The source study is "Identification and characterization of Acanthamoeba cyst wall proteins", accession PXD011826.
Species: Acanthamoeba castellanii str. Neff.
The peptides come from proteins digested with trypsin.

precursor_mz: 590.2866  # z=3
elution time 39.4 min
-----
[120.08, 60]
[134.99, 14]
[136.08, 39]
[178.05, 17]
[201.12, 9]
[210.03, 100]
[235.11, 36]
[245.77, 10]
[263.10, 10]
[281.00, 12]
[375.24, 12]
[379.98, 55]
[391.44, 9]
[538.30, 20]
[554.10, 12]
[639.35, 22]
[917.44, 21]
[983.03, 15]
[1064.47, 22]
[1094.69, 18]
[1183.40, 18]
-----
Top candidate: DFETLVFDYTYVTR
Confidence: 70%
Close rivals: DFETIVFDYTYVTR (20%)
Precursor neutral mass: 1767.838 Da
Assignments (top candidate):
375.24,y3
538.30,y4
639.35,y5
917.44,y7
263.10,b2
235.11,a2
201.12,int VT
120.08,imm. F
136.08,imm. Y